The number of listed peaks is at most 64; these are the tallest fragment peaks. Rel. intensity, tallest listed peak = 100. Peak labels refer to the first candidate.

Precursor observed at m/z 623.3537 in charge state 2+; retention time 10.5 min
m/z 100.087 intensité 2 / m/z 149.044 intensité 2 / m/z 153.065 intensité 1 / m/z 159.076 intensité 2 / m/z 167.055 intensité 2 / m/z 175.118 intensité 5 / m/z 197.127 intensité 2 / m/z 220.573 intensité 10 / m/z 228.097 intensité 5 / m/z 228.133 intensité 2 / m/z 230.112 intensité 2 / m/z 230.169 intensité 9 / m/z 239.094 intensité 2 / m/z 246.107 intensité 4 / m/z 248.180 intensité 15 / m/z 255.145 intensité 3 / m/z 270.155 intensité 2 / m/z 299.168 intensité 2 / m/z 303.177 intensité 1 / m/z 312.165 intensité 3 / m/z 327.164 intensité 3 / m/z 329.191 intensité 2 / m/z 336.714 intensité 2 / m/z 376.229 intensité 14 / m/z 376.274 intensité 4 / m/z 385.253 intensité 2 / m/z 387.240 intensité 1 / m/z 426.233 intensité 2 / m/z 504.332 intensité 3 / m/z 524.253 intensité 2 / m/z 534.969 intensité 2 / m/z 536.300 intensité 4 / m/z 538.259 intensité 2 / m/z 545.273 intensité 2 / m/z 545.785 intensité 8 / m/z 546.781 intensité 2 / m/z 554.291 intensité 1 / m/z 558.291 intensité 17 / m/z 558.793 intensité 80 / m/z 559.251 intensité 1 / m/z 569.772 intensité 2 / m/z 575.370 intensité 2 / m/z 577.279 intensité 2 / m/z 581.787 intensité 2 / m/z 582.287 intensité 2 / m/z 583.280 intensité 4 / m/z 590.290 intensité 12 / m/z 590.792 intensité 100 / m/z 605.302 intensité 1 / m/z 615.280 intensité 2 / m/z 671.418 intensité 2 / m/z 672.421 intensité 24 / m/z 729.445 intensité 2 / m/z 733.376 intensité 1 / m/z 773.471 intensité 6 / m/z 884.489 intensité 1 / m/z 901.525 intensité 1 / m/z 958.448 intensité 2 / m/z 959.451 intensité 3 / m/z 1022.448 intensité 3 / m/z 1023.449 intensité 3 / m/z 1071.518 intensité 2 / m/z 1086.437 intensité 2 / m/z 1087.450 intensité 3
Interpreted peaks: y1 at 376.274; y2 at 504.332; y3 at 575.370; y4 at 672.421; y5 at 773.471; y5++ at 387.240; y6 at 901.525; b2 at 159.076; b3 at 246.107; b3-H2O at 228.097; b4-H2O at 327.164; cleaved tag at 230.169
Rank 1: TGSVQTPAQK(tmt)
Reliability: 90%
Formula: C50[13C]4H93N14[15N]O18; Monoisotopic mass: 1244.6928 Da; Precursor mass error: +0.1 ppm; Intensity explained: 16%; Bonds covered: 8 of 9; Neutral mass: 1244.693 Da; Stretches of unproven order: T1-G2

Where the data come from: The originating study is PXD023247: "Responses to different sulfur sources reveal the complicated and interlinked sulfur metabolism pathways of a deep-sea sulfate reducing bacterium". The analysed material came from Oceanidesulfovibrio marinus. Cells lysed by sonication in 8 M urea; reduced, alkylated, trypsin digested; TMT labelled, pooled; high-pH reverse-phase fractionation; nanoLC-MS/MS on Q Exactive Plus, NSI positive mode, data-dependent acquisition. Conditions of this sample: run type: fraction series; strain: CS1; material: cells. The protease here was trypsin. Instrument: Q Exactive Plus; fragmentation: HCD.